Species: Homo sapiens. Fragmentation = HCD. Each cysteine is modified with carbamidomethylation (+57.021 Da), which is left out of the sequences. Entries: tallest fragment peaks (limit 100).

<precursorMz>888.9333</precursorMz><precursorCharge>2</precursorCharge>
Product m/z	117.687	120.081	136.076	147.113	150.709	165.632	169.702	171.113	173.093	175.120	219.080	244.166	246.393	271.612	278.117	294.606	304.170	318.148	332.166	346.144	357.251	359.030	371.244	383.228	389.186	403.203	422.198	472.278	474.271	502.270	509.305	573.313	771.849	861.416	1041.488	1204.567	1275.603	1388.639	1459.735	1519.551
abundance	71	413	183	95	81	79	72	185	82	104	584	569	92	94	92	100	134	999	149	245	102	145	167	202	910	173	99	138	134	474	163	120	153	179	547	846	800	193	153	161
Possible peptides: {"AVM(+15.99)ALAYYNYEDLPK": "99%"}
Molecular formula: C82H121N17O25S; Precursor error: +4.5 ppm; Share of listed intensity explained: 68%; Neutral mass: 1775.852 Da; Stretches of unproven order: A1-V2, Y8-E11
Marked peaks: 147.113 = y1, 244.166 = y2, 357.251 = y3, 472.278 = y4, 1041.488 = y8, 1204.567 = y9, 1275.603 = y10, 171.113 = b2, 318.148 = b3, 389.186 = b4, 502.270 = b5, 573.313 = b6, 219.080 = int(M(+15.99)A), 278.117 = int(YN), 332.166 = int(M(+15.99)AL), 403.203 = int(M(+15.99)ALA), 136.076 = imm Y